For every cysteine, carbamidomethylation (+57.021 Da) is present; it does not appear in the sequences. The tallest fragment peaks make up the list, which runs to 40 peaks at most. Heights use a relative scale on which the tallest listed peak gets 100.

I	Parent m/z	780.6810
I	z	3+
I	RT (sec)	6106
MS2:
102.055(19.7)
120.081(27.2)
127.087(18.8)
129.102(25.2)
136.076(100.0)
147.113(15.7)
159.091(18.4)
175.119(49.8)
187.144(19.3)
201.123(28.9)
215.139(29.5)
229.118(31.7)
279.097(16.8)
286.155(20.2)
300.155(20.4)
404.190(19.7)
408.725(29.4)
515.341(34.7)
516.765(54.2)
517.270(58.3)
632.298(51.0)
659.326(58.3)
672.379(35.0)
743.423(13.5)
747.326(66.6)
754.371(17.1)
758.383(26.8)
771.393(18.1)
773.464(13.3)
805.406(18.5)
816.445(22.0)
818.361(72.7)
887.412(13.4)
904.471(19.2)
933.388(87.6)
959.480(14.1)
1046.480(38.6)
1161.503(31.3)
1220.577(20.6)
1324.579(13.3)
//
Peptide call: VWTSGQVEEYDLDADDINS(+27.99)R - 0.85 / anything else - 0.15
Chemical formula: C99H146N26O40 | Precursor mass error: +0.9 ppm | Precursor neutral mass: 2339.021 Da | Residues the ladder does not order: V1-W2, T3-Q6, N18-S19
Annotation: 175.119 [y1 +R], 404.190 [y3 +NS(+27.99)], 517.270 [y4 +I], 632.298 [y5 +D], 747.326 [y6 +D], 818.361 [y7 +A], 933.388 [y8 +D], 1046.480 [y9 +L], 1161.503 [y10 +D], 1324.579 [y11 +Y], 286.155 [b2 +VW], 659.326 [b6], 758.383 [b7 +V], 887.412 [b8 +E], 201.123 [internal-VE-CO], 229.118 [internal-VE], 279.097 [internal-YD], 300.155 [internal-LDA], 102.055 [immonium E], 136.076 [immonium Y], 159.091 [immonium W]

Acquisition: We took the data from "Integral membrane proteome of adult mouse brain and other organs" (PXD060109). The sample was taken from Mus musculus. Sample conditions: genotype: wild type; material: spleen; extract: integral membrane fraction (carbonate-extracted); time: adult. The protease used was trypsin.